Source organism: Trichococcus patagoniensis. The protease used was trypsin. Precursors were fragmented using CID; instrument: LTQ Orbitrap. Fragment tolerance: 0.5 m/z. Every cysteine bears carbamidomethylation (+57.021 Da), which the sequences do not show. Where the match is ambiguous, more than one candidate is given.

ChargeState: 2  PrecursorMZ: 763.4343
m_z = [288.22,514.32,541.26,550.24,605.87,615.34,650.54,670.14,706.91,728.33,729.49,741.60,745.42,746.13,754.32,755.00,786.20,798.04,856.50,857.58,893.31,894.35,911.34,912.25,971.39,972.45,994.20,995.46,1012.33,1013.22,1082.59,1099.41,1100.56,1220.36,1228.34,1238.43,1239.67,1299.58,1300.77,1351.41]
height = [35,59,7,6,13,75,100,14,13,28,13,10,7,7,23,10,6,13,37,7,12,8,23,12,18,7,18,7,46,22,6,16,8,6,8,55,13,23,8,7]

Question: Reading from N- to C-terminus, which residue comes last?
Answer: Arginine (R).

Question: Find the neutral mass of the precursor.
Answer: The calculation (m/z − 1.00728) × 2 returns 1524.854 Da.

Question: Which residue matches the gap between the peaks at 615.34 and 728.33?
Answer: The gap amounts to 112.99; the matching residue is leucine or isoleucine (L/I) at residue mass 113.08.

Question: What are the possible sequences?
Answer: IIAEQDKLTPELR [secure, 99%]

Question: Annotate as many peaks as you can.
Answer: 288.22 is y2, 514.32 is y4, 541.26 is y9-H2O^2, 550.24 is y9^2, 605.87 is y10-H2O^2, 615.34 is y5, 650.54 is y11^2, 670.14 is b6, 706.91 is y12^2, 728.33 is y6, 729.49 is y6 isotope, 754.32 is prec-H2O^2, 798.04 is b7, 856.50 is y7, 857.58 is y7 isotope, 893.31 is b8-H2O, 911.34 is b8, 912.25 is b8 isotope, 971.39 is y8, 972.45 is y8 isotope, 995.46 is b9-NH3, 1012.33 is b9, 1013.22 is b9 isotope, 1082.59 is y9-NH3, 1099.41 is y9, 1100.56 is y9 isotope, 1220.36 is b11-H2O, 1228.34 is y10, 1238.43 is b11, 1299.58 is y11, 1300.77 is y11 isotope, 1351.41 is b12

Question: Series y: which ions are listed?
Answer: y2, y4, y5, y6, y7, y8, y9, y10, y11 and y12.

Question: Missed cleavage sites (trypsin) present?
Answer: The sequence shows 1: after K7.